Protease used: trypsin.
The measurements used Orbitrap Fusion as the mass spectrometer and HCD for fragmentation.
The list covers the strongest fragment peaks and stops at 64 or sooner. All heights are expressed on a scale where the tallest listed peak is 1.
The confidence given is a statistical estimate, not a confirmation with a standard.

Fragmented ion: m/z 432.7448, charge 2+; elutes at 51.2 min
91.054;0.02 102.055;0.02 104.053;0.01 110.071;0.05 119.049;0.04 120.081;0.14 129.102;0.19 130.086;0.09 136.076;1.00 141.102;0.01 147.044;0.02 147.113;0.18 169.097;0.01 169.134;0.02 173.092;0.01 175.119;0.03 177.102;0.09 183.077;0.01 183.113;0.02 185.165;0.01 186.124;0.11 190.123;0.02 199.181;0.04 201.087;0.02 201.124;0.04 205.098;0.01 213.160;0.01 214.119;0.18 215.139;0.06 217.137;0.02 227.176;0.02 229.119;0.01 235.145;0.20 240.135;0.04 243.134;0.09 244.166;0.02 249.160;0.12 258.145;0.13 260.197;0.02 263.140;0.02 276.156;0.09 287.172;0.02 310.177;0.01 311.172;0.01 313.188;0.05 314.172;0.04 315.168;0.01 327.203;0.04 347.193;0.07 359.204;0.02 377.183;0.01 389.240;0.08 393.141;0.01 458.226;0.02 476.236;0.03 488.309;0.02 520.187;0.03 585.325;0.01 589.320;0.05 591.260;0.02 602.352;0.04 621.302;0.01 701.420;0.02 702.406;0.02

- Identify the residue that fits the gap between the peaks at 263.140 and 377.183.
  The difference is 114.043, which corresponds to asparagine (N), residue mass 114.043.

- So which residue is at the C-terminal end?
  Lysine (K)

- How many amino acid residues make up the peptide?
  Residues: 7.

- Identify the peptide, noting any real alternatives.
  YVNVLEK
Conf.: 99%

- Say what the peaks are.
  102.06,E immonium
129.10,y1-H2O
130.09,y1-NH3
136.08,Y immonium
147.11,y1
185.17,internal VL-CO
186.12,internal VN-CO
213.16,internal VL
214.12,internal VN
215.14,internal LE-CO
235.15,a2
243.13,internal LE
258.15,y2-H2O
263.14,b2
276.16,y2
313.19,internal VNV
327.20,internal NVL
377.18,b3
389.24,y3
488.31,y4
585.33,y5-NH3
602.35,y5
701.42,y6

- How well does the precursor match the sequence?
  With a calculated m/z of 432.7449, the error comes to -0.3 ppm.

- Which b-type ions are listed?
  b2 and b3.